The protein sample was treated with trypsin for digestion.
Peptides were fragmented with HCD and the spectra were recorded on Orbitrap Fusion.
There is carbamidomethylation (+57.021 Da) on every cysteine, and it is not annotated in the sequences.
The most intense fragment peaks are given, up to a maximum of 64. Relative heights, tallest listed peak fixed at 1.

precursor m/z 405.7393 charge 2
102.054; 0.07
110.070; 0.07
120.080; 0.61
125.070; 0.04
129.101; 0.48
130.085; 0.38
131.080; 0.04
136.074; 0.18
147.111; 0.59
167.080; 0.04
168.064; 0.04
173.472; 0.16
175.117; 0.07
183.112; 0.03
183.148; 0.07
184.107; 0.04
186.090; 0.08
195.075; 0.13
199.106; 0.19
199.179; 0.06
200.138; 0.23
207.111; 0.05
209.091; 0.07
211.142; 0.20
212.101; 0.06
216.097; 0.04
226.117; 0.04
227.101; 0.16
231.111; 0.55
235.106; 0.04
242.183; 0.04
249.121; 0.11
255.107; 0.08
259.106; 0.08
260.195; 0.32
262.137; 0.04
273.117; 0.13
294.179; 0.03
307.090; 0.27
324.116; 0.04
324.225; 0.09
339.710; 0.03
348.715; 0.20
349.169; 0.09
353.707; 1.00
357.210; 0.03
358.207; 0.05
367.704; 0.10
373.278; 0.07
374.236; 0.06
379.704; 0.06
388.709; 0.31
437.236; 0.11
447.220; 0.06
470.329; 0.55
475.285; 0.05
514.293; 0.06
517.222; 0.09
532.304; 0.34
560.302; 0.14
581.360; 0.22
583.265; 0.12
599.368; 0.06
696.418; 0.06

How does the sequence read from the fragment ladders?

Charge 2+ and m/z 405.7393 put the neutral mass of the precursor at 809.464 Da.

We read the y series from the C-terminus, starting from water plus a proton (19.018):
y1 147.111: +128.093 = K
y2 260.195: +113.084 = L/I
y3 373.278: +113.083 = L/I
y4 470.329: +97.051 = P
y5 599.368: +129.039 = E
y6 696.418: +97.050 = P
Gap between the last y ion and the whole peptide (MH+): 114.05 = N

The peptide assignment is NPEPLIK, for which the calculated mass is 809.465 Da. The masses do not tell L from I, so that choice is not read from the ladders.

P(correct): 99%
Fragment ions: 102.054 = imm E, 129.101 = y1-18, 130.085 = y1-17, 147.111 = y1, 184.107 = a2, 195.075 = b2-17, 212.101 = b2, 242.183 = y2-18, 260.195 = y2, 324.116 = b3-17, 324.225 = internal-PLI, 339.710 = y6-18^2, 348.715 = y6^2, 373.278 = y3, 437.236 = internal-PEPL, 470.329 = y4, 581.360 = y5-18, 599.368 = y5, 696.418 = y6